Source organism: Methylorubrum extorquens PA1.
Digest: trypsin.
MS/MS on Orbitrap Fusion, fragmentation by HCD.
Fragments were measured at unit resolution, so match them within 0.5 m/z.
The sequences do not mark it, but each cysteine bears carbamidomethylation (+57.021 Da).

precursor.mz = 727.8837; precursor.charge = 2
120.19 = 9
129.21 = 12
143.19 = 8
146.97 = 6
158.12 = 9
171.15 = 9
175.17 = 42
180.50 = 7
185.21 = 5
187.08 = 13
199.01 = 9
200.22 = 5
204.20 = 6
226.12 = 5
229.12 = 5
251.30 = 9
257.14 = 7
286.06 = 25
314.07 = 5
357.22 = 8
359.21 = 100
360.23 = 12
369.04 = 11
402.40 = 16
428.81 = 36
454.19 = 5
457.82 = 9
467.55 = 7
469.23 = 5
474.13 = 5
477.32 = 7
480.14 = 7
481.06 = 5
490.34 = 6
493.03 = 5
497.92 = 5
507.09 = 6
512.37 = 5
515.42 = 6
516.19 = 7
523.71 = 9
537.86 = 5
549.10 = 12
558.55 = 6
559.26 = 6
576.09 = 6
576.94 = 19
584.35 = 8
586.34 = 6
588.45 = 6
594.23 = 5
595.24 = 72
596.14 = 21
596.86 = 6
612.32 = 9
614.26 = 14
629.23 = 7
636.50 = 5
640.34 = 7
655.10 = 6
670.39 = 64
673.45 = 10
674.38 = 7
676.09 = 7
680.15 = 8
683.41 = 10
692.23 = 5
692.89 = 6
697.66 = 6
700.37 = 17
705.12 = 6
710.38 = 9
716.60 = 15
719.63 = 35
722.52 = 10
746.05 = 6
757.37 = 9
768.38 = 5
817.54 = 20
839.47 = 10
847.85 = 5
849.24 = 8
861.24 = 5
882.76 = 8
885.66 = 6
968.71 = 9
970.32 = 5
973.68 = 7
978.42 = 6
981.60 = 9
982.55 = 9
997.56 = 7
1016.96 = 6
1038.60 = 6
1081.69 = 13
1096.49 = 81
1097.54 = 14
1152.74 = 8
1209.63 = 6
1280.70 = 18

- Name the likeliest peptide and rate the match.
  1) DAVALERPEDLAR [0.99]

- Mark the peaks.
  y3 at 359.21; b10 at 1096.49; y12^2 at 670.39; y1 at 175.17; y7^2 at 428.81; b3 at 286.06; b12 at 1280.70; y6 at 700.37; b10 isotope at 1097.54; b2 at 187.08; y3 isotope at 360.23; y7-NH3 at 839.47; y6-NH3 at 683.41; b9 at 981.60; y1-NH3 at 158.12; b4 at 357.22; y5-NH3 at 586.34; b11 at 1209.63; y4 at 474.13; y2-NH3 at 229.12

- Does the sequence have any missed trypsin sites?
  None present.

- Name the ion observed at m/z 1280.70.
  Ion b12 is the peak at m/z 1280.70: the first 12 residues (DAVALERPEDLA), charge 1+.